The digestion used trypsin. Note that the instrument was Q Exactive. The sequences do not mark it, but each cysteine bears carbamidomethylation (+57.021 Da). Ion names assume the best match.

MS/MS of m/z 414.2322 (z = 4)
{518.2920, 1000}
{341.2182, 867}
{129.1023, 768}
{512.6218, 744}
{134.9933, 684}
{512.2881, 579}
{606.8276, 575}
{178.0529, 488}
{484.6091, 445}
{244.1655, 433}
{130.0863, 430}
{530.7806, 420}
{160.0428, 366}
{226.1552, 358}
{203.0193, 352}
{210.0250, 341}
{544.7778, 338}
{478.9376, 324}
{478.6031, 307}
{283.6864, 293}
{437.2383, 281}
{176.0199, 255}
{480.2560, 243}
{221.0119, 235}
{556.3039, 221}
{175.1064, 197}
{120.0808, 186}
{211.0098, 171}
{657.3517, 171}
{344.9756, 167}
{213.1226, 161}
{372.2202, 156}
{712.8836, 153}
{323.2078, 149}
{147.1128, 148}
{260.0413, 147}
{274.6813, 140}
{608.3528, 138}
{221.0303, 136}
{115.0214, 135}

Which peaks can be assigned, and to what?
imm(F)	120.0808
y1-H2O	129.1023
y1-NH3	130.0863
y1	147.1128
a2	175.1064
y2-H2O	226.1552
y2	244.1655
y5++	283.6864
y3-H2O	323.2078
y3	341.2182
b8++	480.2560
y12+++	484.6091
y13+++	518.2920
b9++	544.7778
internal PREPK	608.3528
b11++	657.3517

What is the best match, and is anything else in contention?
TTERFAPREPKPPK [0.99]

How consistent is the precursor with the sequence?
Calculated m/z: 414.2322; error: -0.1 ppm.

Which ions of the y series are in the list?
y1, y2, y3, y5, y12 and y13.